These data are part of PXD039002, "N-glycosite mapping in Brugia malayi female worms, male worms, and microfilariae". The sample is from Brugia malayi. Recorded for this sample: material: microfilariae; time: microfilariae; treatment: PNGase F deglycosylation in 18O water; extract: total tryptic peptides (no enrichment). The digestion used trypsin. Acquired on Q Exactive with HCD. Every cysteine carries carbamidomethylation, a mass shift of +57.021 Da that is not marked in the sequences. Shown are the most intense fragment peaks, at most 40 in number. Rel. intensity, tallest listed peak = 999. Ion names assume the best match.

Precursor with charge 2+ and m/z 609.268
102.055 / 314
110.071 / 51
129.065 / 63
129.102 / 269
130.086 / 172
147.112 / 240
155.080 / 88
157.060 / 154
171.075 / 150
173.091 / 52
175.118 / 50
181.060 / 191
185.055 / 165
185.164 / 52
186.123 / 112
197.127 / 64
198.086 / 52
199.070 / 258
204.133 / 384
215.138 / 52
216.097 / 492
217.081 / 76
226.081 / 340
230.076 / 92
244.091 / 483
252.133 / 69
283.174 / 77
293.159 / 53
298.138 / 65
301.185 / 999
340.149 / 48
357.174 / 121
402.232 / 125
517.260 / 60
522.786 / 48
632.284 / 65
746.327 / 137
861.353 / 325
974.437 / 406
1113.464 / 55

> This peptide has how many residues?
Peptide length = 11 residues.

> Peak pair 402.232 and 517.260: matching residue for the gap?
Difference 115.028, in line with aspartate (D) (residue mass 115.027).

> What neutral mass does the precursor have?
Using (m/z − 1.00728) × 2, the mass is 1216.521 Da.

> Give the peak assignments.
147.112  y1 +K
204.133  y2 +G
301.185  y3 +P
402.232  y4 +T
517.260  y5 +D
632.284  y6 +D
746.327  y7 +N
861.353  y8 +D
974.437  y9 +L
244.091  b2 +NE
357.174  b3 +L
129.102  y1-H2O
130.086  y1-NH3
186.123  y2-H2O
283.174  y3-H2O
226.081  b2-H2O
340.149  b3-NH3
216.097  a2
155.080  PG internal
199.070  DT-H2O internal
217.081  DT internal
230.076  DN internal
102.055  Imm-E

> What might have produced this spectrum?
NELDNDDTPGK
Conf.: very high
Runners-up: n/a

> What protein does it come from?
Papain family cysteine protease containing protein (Bm99, A0A4E9FL21), residues 48 to 58 (not unique: other genes encoding it, 4).

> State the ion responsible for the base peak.
The peak at m/z 301.185 is the ion y3, which here means the last 3 residues (PGK), charge 1+.